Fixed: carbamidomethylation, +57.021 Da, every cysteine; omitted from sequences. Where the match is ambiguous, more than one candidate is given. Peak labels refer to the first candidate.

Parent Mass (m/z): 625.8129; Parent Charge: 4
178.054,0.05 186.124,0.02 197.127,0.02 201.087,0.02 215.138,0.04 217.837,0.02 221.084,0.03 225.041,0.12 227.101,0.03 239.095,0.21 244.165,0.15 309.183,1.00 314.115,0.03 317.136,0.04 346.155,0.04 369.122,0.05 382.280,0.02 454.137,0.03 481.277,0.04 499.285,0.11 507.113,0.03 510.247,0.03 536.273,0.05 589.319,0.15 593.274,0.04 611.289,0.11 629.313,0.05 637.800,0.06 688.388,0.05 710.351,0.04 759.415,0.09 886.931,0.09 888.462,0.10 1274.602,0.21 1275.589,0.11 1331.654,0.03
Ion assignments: y2 (244.165); y5 (589.319); y6 (688.388); y7 (759.415); y8 (888.462); y11 (1274.602); y11^2 (637.800); y16^2 (886.931); b5 (629.313); b4-H2O (510.247); b5-H2O (611.289); b6-H2O (710.351); int CGK (346.155)
Peptide matches: {"QWVNTVAGEKLPECEAVCGKPK": "90%"}
Modified residues: only the fixed ones; Chemical formula: C108H174N30O34S2; Precursor error: -1.0 ppm; Intensity explained: 35%; Protein match: Haptoglobin (Hp, Q61646); Residues: 73-94; Measured neutral mass: 2499.222 Da; Order taken from the database: Q1-T5, A7-L11, P12-C14, C18-K20, P21-K22

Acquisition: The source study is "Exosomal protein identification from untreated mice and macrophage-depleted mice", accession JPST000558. The material is from Mus musculus. Sample details: material: plasma-derived exosomes; treatment: untreated. The proteins underwent trypsin digestion. Instrument used: Q Exactive.